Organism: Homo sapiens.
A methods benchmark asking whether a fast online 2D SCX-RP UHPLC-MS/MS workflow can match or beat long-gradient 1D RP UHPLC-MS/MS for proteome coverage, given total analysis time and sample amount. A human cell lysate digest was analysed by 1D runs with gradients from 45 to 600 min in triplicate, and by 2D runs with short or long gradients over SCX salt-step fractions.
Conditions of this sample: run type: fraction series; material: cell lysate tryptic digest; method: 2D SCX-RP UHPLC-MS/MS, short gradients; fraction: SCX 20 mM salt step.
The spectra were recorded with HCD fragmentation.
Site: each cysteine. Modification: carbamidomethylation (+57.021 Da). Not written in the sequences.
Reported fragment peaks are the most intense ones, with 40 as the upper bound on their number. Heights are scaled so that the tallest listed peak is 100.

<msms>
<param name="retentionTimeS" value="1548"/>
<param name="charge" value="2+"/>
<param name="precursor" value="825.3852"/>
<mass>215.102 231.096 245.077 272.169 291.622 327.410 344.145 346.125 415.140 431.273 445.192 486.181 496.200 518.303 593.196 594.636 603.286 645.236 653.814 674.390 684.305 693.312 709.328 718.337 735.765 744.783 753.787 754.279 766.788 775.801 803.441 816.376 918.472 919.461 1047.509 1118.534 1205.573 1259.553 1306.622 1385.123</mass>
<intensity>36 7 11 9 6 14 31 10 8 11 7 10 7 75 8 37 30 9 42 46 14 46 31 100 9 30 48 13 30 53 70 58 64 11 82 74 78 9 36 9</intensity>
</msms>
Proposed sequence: VDETSAEDEGVSQRK [99%]
Calculated monoisotopic mass: 1648.7540 Da | Precursor mass error: +1.1 ppm | Intensity explained: 70% | From protein: Chloride intracellular channel protein 1 (CLIC1, O00299) | Protein's organism: Homo sapiens | Neutral mass: 1648.756 Da | Order taken from the database: V1-D2, G10-V11, Q13-K15
Identified fragments: 215.102 -> b(2), 231.096 -> int(ET), 245.077 -> int(DE), 344.145 -> b(3), 346.125 -> int(DET), 431.273 -> y(3), 445.192 -> b(4), 518.303 -> y(4), 603.286 -> y(11)²⁺, 653.814 -> y(12)²⁺, 674.390 -> y(6), 709.328 -> y(13)-H2O²⁺, 718.337 -> y(13)²⁺, 803.441 -> y(7), 816.376 -> p-H2O²⁺, 918.472 -> y(8), 1047.509 -> y(9), 1118.534 -> y(10), 1205.573 -> y(11), 1306.622 -> y(12)